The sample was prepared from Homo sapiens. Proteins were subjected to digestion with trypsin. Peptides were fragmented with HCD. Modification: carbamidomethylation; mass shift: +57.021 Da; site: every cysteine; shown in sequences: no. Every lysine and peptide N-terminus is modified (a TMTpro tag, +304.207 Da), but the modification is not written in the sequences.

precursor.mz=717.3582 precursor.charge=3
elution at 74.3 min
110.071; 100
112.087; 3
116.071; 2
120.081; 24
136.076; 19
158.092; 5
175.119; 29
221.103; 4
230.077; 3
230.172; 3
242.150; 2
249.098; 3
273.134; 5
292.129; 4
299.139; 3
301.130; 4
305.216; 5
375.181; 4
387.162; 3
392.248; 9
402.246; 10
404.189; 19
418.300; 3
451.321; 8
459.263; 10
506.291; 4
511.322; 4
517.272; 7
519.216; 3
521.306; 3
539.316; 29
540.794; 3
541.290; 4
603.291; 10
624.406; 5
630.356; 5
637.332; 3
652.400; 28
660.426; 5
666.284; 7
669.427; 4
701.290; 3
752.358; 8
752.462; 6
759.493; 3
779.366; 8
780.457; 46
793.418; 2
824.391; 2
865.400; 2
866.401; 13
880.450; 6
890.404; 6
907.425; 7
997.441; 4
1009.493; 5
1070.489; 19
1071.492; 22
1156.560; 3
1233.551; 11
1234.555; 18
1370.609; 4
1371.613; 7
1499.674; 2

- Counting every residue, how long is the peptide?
  It contains 14 residues.

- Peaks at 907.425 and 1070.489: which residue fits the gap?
  The spacing comes out at 163.064. That corresponds to tyrosine (Y), residue mass 163.063.

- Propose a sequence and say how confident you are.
  SFIQHYYQLFDNDR
Match confidence: confident, 99%

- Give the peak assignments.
  110.071	imm H
780.457	b4
175.119	y1
539.316	b2
652.400	b3
120.081	imm F
1071.492	y8 M+1
136.076	imm Y
1070.489	y8
404.189	y3
1233.551	y9
459.263	b5^2+
392.248	b1
779.366	y6
666.284	y5
907.425	y7
890.404	y7-NH3
752.462	a4
624.406	a3
273.134	internal-HY-CO
158.092	y1-NH3
305.216	intact tag
292.129	internal-YQ
511.322	a2
301.130	internal-HY
1370.609	y10
541.290	b6^2+ M+1
540.794	b6^2+
519.216	y4
230.077	internal-DN
387.162	y3-NH3
112.087	imm R-NH3
521.306	b2-H2O
242.150	internal-IQ

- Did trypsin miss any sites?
  Zero missed sites.

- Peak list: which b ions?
  b1, b2, b3, b4, b5 and b6.